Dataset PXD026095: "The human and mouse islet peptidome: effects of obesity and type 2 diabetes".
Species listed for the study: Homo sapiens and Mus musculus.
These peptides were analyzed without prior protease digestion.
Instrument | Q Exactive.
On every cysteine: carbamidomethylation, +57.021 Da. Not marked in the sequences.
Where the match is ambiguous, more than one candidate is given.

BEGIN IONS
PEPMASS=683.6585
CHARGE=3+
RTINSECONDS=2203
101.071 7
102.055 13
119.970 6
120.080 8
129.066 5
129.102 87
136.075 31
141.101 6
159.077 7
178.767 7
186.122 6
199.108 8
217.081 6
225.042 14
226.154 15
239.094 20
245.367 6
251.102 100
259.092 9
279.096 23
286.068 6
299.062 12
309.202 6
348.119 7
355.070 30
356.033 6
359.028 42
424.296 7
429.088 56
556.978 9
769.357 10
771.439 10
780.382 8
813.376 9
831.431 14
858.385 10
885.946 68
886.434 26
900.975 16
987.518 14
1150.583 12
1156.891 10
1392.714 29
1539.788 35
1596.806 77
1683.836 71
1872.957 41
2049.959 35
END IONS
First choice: DYSSGFGGKYGVQADRVDK 90%
Modifications: none; Error: -3.1 ppm; Cleavages seen: 8 of 18; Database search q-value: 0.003; Measured neutral mass: 2047.954 Da
Identified fragments: 831.431 -> y7, 987.518 -> y9 +GV, 1150.583 -> y10 +Y, 1392.714 -> y13 +GGK, 1539.788 -> y14 +F, 1596.806 -> y15 +G, 1683.836 -> y16 +S, 885.946 -> y17²⁺ +S, 279.096 -> b2 +DY, 129.102 -> y1-H2O, 348.119 -> b3-H2O, 251.102 -> a2, 186.122 -> int. GK, 101.071 -> imm. Q, 120.080 -> imm. F, 136.075 -> imm. Y